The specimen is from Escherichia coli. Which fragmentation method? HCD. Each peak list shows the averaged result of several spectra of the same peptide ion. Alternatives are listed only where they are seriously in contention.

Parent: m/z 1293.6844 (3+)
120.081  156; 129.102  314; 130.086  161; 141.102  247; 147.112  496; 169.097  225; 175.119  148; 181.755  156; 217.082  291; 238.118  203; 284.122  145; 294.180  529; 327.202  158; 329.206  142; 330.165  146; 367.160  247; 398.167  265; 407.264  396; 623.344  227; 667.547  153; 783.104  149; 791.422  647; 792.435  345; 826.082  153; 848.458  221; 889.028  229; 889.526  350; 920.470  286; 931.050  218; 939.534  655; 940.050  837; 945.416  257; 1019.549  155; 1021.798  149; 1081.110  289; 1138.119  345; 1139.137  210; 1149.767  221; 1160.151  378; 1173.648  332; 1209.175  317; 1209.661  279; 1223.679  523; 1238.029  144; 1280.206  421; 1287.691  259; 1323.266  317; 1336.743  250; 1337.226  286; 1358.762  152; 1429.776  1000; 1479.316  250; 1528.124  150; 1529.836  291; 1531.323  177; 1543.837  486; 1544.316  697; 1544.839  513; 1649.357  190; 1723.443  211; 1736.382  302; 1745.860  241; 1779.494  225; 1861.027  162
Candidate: LVNERPATTLRDLLAITPGEN[Deamidated]AVN[Deamidated]IADVEPASELFK - 80%
Assigned peaks: 940.050 b17^2+ M+1; 939.534 b17^2+; 791.422 y7; 294.180 y2; 1223.679 b23^2+; 1544.839 b29^2+; 147.112 y1; 407.264 y3; 889.526 b16^2+ M+1; 792.435 y7 M+1; 129.102 y1-H2O; 1081.110 b20^2+; 920.470 y8; 1287.691 prec-H2O^3+; 889.028 b16^2+; 623.344 y5; 931.050 b17-NH3^2+; 1861.027 b17-NH3; 130.086 y1-NH3; 327.202 b3; 120.081 immonium F; 1019.549 y9; 330.165 internal SEL; 284.122 internal PGE